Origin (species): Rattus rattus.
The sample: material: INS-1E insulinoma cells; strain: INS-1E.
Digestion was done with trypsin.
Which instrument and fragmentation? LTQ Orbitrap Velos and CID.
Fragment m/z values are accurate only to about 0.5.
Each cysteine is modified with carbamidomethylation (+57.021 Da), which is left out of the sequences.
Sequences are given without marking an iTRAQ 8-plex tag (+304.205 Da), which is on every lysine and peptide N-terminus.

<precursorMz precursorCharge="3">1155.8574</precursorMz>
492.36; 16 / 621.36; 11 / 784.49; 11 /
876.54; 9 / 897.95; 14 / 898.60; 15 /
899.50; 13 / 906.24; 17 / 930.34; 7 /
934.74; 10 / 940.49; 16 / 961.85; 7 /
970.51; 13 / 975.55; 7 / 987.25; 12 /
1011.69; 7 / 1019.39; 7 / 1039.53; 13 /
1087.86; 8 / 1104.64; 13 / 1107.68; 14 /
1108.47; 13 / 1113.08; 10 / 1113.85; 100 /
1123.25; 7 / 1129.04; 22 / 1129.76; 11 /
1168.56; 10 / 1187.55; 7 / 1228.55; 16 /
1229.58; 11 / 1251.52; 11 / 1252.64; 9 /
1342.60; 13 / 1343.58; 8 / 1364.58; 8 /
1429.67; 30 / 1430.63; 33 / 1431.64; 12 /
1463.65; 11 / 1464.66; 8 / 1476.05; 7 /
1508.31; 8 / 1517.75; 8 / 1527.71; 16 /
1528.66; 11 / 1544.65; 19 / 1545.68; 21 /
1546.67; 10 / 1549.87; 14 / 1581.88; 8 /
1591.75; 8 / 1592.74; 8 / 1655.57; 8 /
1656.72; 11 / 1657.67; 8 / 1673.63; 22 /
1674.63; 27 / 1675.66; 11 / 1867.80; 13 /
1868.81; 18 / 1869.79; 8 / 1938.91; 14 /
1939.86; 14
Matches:
  M[Oxidation]TEEEVEM[Oxidation]LVAGHEDSNGCINYEAFVR (99%)
Modified residues: oxidation on M1 and oxidation on M8
Formula: C138[13C]7H225N38[15N]O53S3
Protein match: Myosin light polypeptide 6 (rCG_42490, A6KSE2)
Observed mass: 3464.550 Da
Order taken from the database: M1-E5, M8-V10, G18-N21, A24-R27
Fragment assignments:
492.36 y4
621.36 y5
784.49 y6
1228.55 y10
1342.60 y11
1429.67 y12
1544.65 y13
1673.63 y14
906.24 y15++
1867.80 y16
934.74 y16++
1938.91 y17
940.49 b5
1039.53 b6
1168.56 b7
1527.71 b10
1656.72 y14-NH3
1229.58 y10 iso1
1343.58 y11 iso1
1528.66 b10 iso1
1545.68 y13 iso1
1657.67 y14-NH3 iso1
1674.63 y14 iso1
1868.81 y16 iso1
1939.86 y17 iso1